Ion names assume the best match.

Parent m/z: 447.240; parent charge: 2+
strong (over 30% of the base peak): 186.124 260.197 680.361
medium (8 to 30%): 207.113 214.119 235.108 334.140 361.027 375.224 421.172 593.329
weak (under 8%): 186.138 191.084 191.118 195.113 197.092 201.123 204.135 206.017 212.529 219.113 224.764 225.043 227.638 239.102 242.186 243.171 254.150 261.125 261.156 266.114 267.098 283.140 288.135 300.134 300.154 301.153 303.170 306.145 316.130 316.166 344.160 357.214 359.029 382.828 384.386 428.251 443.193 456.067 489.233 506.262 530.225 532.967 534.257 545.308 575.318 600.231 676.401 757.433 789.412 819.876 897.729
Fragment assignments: y2 = 260.197, y3 = 375.224, y5 = 593.329, y6 = 680.361, b2 = 214.119, b3 = 301.153, y2-H2O = 242.186, y2-NH3 = 243.171, y3-H2O = 357.214, y4-H2O = 428.251, y5-H2O = 575.318, b2-NH3 = 197.092, b3-H2O = 283.140, a2 = 186.124, FA-CO internal = 191.118, SF-CO internal = 207.113, FA internal = 219.113, SF internal = 235.108, SFA-H2O internal = 288.135, ADL internal = 300.154, SFA internal = 306.145, FAD internal = 334.140, SFAD internal = 421.172
Matches:
#1 NVSFADLK [fairly confident]
Mods: none; Formula: C40H64N10O13; Calculated mass: 892.4654 Da; Matched intensity: 76%; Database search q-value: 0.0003; Measured neutral mass: 892.465 Da; Order not fixed by the main ion series: N1-V2, F4-A5, L7-K8

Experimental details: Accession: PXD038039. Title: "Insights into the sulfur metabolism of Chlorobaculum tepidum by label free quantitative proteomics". The specimen is from Chlorobaculum tepidum TLS. Conditions of this sample: material: whole cell lysate; time: 20 hours post incubation. The peptides come from proteins digested with trypsin. The data were collected using HCD fragmentation.